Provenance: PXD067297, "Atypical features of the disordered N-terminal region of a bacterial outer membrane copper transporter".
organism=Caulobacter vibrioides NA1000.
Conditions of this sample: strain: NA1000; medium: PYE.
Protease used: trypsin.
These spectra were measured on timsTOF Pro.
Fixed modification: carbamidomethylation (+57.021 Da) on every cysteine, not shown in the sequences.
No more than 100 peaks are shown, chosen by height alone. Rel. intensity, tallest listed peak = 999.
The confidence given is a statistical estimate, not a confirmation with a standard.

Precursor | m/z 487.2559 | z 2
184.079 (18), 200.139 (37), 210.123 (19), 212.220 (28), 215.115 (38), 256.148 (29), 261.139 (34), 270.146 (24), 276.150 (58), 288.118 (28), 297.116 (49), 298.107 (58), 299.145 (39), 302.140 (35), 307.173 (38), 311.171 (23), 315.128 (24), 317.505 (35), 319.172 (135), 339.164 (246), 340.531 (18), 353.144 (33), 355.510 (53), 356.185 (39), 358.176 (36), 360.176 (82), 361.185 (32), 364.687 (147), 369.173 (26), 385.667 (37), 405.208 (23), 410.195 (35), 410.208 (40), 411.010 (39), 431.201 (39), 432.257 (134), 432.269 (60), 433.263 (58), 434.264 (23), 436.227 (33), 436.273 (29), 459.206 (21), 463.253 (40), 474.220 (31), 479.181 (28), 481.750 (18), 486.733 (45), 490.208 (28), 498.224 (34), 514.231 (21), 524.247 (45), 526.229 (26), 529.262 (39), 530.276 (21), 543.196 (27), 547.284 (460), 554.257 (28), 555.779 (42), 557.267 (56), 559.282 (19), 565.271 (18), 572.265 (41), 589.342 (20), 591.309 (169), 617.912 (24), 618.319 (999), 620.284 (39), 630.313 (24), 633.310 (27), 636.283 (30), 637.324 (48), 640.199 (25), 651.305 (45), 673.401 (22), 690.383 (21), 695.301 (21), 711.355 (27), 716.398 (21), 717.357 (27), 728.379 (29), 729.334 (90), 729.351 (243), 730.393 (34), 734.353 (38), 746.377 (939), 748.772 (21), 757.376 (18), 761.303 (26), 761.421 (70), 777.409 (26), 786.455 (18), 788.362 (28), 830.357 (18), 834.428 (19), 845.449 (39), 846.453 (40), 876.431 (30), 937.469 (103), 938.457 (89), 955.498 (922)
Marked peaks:
y3 319.172
y4 432.257
y5 547.284
y6 618.319
y7 746.377
y8 845.449
y2-NH3 215.115
y7-NH3 729.351
y7-H2O++ 364.687
b2-H2O 210.123
b3-NH3 339.164
b4-NH3 410.208
b5-H2O 524.247
b6-H2O 637.324
a2 200.139
int QAD 315.128
y4 iso1 433.263
y4 iso2 434.264
y8 iso1 846.453
Peptide matches:
  QVQADLSGR: 99%
Monoisotopic mass: 972.4989 Da; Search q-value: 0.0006; Protein's organism: Caulobacter vibrioides; Residues the ladder does not order: S7-R9